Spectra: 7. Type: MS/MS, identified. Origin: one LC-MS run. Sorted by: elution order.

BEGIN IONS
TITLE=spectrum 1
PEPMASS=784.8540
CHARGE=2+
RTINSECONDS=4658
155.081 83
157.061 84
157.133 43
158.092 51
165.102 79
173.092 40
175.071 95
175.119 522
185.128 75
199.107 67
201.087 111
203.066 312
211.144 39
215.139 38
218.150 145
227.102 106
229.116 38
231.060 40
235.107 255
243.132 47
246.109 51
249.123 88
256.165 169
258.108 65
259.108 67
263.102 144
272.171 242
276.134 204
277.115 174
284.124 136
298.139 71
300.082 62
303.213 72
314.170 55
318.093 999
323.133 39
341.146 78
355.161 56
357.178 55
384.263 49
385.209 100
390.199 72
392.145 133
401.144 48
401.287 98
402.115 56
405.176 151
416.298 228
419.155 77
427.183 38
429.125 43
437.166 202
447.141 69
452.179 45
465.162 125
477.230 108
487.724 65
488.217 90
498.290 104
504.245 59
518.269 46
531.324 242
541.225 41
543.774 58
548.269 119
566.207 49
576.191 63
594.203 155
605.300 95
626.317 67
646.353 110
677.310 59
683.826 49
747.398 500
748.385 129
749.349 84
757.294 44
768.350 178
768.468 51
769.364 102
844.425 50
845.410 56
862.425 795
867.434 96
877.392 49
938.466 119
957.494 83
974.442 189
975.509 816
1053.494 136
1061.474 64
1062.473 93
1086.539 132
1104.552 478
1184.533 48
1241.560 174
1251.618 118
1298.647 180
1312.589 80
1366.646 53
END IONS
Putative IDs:
1) SDDFELDTDDLKR (very high, 99%)
Elemental formula: C65H101N17O28 | Monoisotopic mass: 1567.7002 Da | Bond coverage: 11 of 12 | Observed mass: 1567.693 Da
Assigned peaks:
m/z 158.092: y1-NH3
m/z 175.071: a2
m/z 175.119: y1
m/z 203.066: b2
m/z 215.139: internal EL-CO
m/z 229.116: internal LD
m/z 231.060: internal DD
m/z 235.107: internal DF-CO
m/z 243.132: internal EL
m/z 249.123: internal FE-CO
m/z 259.108: internal FE-H2O
m/z 263.102: internal DF
m/z 277.115: internal FE
m/z 300.082: b3-H2O
m/z 303.213: y2
m/z 318.093: b3
m/z 390.199: internal FEL
m/z 392.145: internal DFE
m/z 416.298: y3
m/z 437.166: a4
m/z 465.162: b4
m/z 531.324: y4
m/z 543.774: y9-H2O^2+
m/z 566.207: a5
m/z 576.191: b5-H2O
m/z 594.203: b5
m/z 626.317: y10^2+
m/z 646.353: y5
m/z 683.826: y11^2+
m/z 747.398: y6
m/z 862.425: y7
m/z 957.494: y8-H2O
m/z 975.509: y8
m/z 1086.539: y9-H2O
m/z 1104.552: y9
m/z 1251.618: y10
m/z 1366.646: y11

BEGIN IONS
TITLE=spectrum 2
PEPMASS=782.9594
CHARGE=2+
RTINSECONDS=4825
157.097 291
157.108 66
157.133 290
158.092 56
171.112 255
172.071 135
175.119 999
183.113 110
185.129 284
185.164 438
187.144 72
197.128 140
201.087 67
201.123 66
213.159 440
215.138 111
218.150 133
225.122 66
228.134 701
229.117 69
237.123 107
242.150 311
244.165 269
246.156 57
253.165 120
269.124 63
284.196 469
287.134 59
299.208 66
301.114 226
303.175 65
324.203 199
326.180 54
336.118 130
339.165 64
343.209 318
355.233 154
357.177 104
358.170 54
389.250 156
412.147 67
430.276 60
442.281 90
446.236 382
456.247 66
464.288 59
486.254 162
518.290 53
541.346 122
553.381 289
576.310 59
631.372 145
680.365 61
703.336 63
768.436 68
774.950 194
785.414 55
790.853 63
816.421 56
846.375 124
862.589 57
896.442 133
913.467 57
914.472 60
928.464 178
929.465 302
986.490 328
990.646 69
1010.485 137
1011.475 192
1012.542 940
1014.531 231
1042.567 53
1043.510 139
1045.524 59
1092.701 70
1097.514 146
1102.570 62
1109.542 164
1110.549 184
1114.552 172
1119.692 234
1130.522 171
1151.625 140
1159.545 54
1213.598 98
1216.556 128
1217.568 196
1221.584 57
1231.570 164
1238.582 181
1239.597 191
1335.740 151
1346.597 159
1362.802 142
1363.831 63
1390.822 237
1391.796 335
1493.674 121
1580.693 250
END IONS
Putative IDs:
1) LVALRPVIQEAAER (very high, 99%)
Elemental formula: C69H121N21O20 | Monoisotopic mass: 1563.9097 Da | Bond coverage: 8 of 13 | Observed mass: 1563.904 Da
Assigned peaks:
m/z 157.108: y1-H2O
m/z 158.092: y1-NH3
m/z 175.119: y1
m/z 185.164: a2
m/z 213.159: b2
m/z 284.196: b3
m/z 287.134: y2-NH3
m/z 358.170: y3-NH3
m/z 446.236: y4
m/z 553.381: b5
m/z 576.310: y10-NH3^2+
m/z 703.336: y6
m/z 816.421: y7
m/z 862.589: b8
m/z 990.646: b9
m/z 1012.542: y9
m/z 1119.692: b10
m/z 1151.625: y10-NH3
m/z 1335.740: y12-NH3
Looks chimeric with: ALYGDMQEDVVPAR, charge 2, m/z 782.37; its peaks: b2 185.129, y2 246.156, y3 343.209, y5 541.346, y7 785.414, y8 913.467, y10 1159.545, y11 1216.556

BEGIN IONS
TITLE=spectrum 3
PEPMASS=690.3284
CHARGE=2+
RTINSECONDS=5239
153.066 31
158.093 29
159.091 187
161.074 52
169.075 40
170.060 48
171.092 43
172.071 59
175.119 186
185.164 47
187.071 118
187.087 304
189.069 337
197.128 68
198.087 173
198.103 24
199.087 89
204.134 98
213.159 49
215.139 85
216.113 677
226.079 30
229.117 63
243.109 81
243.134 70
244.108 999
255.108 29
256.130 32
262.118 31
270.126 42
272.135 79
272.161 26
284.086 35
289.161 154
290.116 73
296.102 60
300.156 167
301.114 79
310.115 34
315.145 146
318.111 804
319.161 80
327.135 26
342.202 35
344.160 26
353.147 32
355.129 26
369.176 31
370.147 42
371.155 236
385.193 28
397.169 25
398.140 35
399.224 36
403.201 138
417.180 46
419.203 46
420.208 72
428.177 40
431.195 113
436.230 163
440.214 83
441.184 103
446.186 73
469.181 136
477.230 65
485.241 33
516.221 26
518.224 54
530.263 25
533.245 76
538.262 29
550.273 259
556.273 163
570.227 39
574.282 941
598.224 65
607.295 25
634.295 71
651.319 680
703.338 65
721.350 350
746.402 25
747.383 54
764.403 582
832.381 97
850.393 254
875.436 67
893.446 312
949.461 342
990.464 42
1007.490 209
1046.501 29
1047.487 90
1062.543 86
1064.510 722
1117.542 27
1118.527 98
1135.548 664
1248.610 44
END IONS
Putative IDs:
1) MGEIVEFPGTDGK (very high, 99%)
Elemental formula: C60H94N14O21S | Monoisotopic mass: 1378.6439 Da | Bond coverage: 11 of 12 | Observed mass: 1378.642 Da
Assigned peaks:
m/z 161.074: a2
m/z 189.069: b2
m/z 204.134: y2
m/z 256.130: internal PGT
m/z 290.116: a3
m/z 300.156: internal GEI
m/z 318.111: b3
m/z 319.161: y3
m/z 342.202: internal EIV
m/z 371.155: internal PGTD
m/z 399.224: internal GEIV
m/z 403.201: a4
m/z 420.208: y4
m/z 428.177: internal PGTDG
m/z 431.195: b4
m/z 477.230: y5
m/z 530.263: b5
m/z 556.273: y6-H2O
m/z 574.282: y6
m/z 703.338: y7-H2O
m/z 721.350: y7
m/z 832.381: y8-H2O
m/z 850.393: y8
m/z 949.461: y9
m/z 1062.543: y10
m/z 1248.610: y12
Looks chimeric with: GWAGNELTNFNR, charge 2, m/z 689.83; its peaks: y1 175.119, b2 244.108, y2 289.161, b3 315.145, y3 436.230, y4 550.273, y5 651.319, y6 764.403, y7 893.446, y8 1007.490, y9 1064.510, y10 1135.548

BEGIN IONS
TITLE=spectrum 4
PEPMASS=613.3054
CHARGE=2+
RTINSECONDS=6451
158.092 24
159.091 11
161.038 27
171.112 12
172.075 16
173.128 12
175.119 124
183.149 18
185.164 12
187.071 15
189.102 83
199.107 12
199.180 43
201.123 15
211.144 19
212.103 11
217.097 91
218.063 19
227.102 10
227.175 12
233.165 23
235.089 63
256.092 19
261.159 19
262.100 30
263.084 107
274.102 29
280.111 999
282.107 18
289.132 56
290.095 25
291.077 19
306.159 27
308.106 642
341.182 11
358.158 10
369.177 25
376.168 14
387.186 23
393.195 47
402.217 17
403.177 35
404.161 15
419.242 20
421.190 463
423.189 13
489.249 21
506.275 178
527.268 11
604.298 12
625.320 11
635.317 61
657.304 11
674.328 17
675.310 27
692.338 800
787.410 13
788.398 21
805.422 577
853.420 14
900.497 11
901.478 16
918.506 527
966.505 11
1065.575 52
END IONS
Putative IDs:
1) C[Carbamidomethyl]FLIGESLMR (very high, 99%)
Elemental formula: C53H88N14O15S2 | Monoisotopic mass: 1224.5995 Da | Bond coverage: 9 of 9 | Observed mass: 1224.596 Da
Assigned peaks:
m/z 158.092: y1-NH3
m/z 171.112: internal IG
m/z 173.128: internal SL-CO
m/z 175.119: y1
m/z 187.071: internal GE
m/z 199.180: internal LI-CO
m/z 201.123: internal SL
m/z 227.175: internal LI
m/z 233.165: internal FL-CO
m/z 256.092: internal GES-H2O
m/z 261.159: internal FL
m/z 274.102: internal GES
m/z 280.111: a2
m/z 289.132: y2-NH3
m/z 290.095: b2-H2O
m/z 306.159: y2
m/z 308.106: b2
m/z 387.186: internal IGES
m/z 393.195: a3
m/z 402.217: y3-NH3
m/z 403.177: b3-H2O
m/z 419.242: y3
m/z 421.190: b3
m/z 489.249: y4-NH3
m/z 506.275: y4
m/z 604.298: p-H2O^2+
m/z 635.317: y5
m/z 674.328: y6-H2O
m/z 675.310: y6-NH3
m/z 692.338: y6
m/z 787.410: y7-H2O
m/z 788.398: y7-NH3
m/z 805.422: y7
m/z 900.497: y8-H2O
m/z 901.478: y8-NH3
m/z 918.506: y8
m/z 1065.575: y9

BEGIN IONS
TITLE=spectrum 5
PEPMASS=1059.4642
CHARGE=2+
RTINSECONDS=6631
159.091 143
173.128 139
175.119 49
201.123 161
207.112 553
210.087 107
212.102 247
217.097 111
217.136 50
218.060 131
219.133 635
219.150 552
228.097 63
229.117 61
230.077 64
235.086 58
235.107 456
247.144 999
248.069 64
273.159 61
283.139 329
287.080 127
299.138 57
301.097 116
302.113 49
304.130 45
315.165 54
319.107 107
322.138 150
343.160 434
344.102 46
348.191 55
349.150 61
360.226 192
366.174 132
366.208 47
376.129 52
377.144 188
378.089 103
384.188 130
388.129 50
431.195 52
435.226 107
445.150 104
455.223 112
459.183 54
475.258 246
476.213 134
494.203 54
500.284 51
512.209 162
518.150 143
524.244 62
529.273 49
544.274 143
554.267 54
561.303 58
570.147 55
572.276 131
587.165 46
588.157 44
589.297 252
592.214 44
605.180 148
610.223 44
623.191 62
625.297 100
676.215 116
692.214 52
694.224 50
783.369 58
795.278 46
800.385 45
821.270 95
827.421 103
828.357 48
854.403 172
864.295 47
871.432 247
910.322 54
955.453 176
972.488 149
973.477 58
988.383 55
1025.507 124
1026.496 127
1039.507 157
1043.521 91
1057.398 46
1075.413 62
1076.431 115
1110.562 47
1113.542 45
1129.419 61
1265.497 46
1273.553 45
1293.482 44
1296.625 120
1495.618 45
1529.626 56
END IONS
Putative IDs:
1) FVIDNPNATASC[Carbamidomethyl]GC[Carbamidomethyl]GTSFSI (very high, 99%)
Elemental formula: C89H136N24O32S2 | Monoisotopic mass: 2116.9194 Da | Bond coverage: 12 of 19 | Observed mass: 2116.914 Da
Assigned peaks:
m/z 201.123: y2-H2O
m/z 219.133: y2
m/z 219.150: a2
m/z 247.144: b2
m/z 283.139: internal PNA
m/z 301.097: internal ASC[Carbamidomethyl]-H2O
m/z 304.130: internal SFS-H2O
m/z 319.107: internal ASC[Carbamidomethyl]
m/z 322.138: internal SFS
m/z 343.160: internal IDN
m/z 348.191: y3-H2O
m/z 360.226: b3
m/z 366.208: y3
m/z 376.129: internal ASC[Carbamidomethyl]G
m/z 378.089: internal C[Carbamidomethyl]GC[Carbamidomethyl]
m/z 384.188: internal PNAT
m/z 435.226: y4-H2O
m/z 455.223: internal PNATA
m/z 475.258: b4
m/z 561.303: a5
m/z 572.276: b5-NH3
m/z 589.297: b5
m/z 783.369: b7-NH3
m/z 800.385: b7
m/z 828.357: y8
m/z 854.403: b8-NH3
m/z 871.432: b8
m/z 955.453: b9-NH3
m/z 972.488: b9
m/z 988.383: y9
m/z 1025.507: b10-H2O
m/z 1026.496: b10-NH3
m/z 1043.521: b10
m/z 1057.398: y10-H2O
m/z 1075.413: y10
m/z 1113.542: b11-NH3
m/z 1273.553: b12-NH3
m/z 1529.626: y15

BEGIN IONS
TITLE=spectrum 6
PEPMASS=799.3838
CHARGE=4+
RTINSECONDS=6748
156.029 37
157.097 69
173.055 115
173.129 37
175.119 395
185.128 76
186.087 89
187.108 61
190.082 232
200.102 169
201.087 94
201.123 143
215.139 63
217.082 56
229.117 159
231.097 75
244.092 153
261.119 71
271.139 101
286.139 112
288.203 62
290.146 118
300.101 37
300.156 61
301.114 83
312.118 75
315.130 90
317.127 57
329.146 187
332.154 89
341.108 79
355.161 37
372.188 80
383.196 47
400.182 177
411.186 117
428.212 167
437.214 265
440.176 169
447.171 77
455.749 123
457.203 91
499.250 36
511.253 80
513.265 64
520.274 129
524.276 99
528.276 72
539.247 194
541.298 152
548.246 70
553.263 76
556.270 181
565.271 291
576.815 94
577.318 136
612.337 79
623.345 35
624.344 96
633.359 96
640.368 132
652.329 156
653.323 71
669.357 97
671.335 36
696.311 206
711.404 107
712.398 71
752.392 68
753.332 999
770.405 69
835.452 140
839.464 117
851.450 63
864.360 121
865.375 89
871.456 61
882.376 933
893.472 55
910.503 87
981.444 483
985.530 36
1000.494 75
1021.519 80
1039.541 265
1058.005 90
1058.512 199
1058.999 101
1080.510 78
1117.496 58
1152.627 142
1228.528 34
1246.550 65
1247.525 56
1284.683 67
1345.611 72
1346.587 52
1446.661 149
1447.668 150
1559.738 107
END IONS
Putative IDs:
1) VGNEGVITVEENKGLETETDVVEGMQFDR (very high, 99%)
Elemental formula: C134H216N36O52S | Monoisotopic mass: 3193.5085 Da | Bond coverage: 17 of 28 | Observed mass: 3193.506 Da
Assigned peaks:
m/z 157.097: b2
m/z 173.129: internal TV-CO
m/z 175.119: y1
m/z 201.123: internal TV
m/z 215.139: internal IT
m/z 217.082: internal TD
m/z 229.117: internal VE
m/z 231.097: internal ET
m/z 244.092: internal NE
m/z 271.139: b3
m/z 286.139: internal EGV
m/z 290.146: y2
m/z 300.156: internal GLE
m/z 301.114: internal GNE
m/z 317.127: internal GMQ
m/z 372.188: a4
m/z 400.182: b4
m/z 437.214: y3
m/z 440.176: b5-NH3
m/z 447.171: internal TETD
m/z 457.203: b5
m/z 528.276: a6
m/z 539.247: b6-NH3
m/z 548.246: y4-NH3
m/z 556.270: b6
m/z 565.271: y4
m/z 652.329: b7-NH3
m/z 669.357: b7
m/z 696.311: y5
m/z 752.392: b8-H2O
m/z 753.332: y6
m/z 770.405: b8
m/z 864.360: y7-H2O
m/z 882.376: y7
m/z 981.444: y8
m/z 1000.494: b19^2+
m/z 1058.005: b20^2+
m/z 1058.512: b20^2+ iso1
m/z 1080.510: y9
Looks chimeric with: QAEVIVAQAELIAANG, charge 2, m/z 798.93; its peaks: y2 190.082, b2 200.102, y3 261.119, b3 329.146, y4 332.154, b4 428.212, b5 541.298, b6 640.368, b7 711.404, b8 839.464, b9 910.503, b10 1039.541, b11 1152.627

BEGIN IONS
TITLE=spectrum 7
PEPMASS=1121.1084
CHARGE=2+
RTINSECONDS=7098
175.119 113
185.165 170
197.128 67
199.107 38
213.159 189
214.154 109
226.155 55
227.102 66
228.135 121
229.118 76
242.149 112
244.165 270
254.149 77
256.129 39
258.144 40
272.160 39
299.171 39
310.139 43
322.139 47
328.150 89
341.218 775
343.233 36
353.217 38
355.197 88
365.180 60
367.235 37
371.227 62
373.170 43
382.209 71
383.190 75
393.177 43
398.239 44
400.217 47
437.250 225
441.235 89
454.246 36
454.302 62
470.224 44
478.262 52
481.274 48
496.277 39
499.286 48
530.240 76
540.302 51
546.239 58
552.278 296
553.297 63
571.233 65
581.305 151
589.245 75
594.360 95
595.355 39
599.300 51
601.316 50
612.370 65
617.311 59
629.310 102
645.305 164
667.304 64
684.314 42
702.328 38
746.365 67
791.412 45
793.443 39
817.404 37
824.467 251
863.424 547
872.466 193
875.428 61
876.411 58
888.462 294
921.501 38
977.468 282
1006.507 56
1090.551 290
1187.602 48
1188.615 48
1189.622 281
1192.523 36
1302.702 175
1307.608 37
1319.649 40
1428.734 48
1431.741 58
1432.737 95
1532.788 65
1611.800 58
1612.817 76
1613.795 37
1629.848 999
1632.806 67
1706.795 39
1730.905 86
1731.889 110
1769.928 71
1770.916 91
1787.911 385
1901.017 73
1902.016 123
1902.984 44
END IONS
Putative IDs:
1) IVQIGTPTEIVLNPVDDYVR (very high, 99%)
Elemental formula: C101H165N25O32 | Monoisotopic mass: 2240.2052 Da | Bond coverage: 16 of 19 | Observed mass: 2240.202 Da
Assigned peaks:
m/z 175.119: y1
m/z 185.165: a2
m/z 197.128: internal PV
m/z 199.107: internal TP
m/z 213.159: b2
m/z 214.154: internal QI-CO
m/z 228.135: internal VQ
m/z 242.149: internal QI
m/z 254.149: internal IGT-H2O
m/z 256.129: internal GTP
m/z 272.160: internal IGT
m/z 299.171: internal QIG
m/z 310.139: internal PTE-H2O
m/z 328.150: internal PTE
m/z 341.218: b3
m/z 398.239: internal VQIG
m/z 400.217: internal QIGT
m/z 437.250: y3
m/z 441.235: internal PTEI
m/z 454.302: b4
m/z 540.302: internal PTEIV
m/z 552.278: y4
m/z 594.360: b6-H2O
m/z 612.370: b6
m/z 667.304: y5
m/z 793.443: b8-NH3
m/z 863.424: y7
m/z 921.501: b9-H2O
m/z 977.468: y8
m/z 1090.551: y9
m/z 1189.622: y10
m/z 1302.702: y11
m/z 1431.741: y12
m/z 1432.737: y12 iso1
m/z 1532.788: y13
m/z 1612.817: y14-NH3
m/z 1629.848: y14
m/z 1730.905: y15
m/z 1787.911: y16

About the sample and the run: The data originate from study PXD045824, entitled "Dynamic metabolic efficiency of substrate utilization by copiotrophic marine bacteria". Species in the dataset: Alteromonas macleodii and Ruegeria pomeroyi DSS-3. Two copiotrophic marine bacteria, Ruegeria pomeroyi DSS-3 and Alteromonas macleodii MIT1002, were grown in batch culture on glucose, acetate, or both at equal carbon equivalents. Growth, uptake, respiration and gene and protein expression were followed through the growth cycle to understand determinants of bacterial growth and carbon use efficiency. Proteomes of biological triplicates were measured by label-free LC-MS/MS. Experimental condition: strain: DSS-3; material: cells; medium: acetate. The protease here was trypsin. Acquisition instrument: Orbitrap Fusion.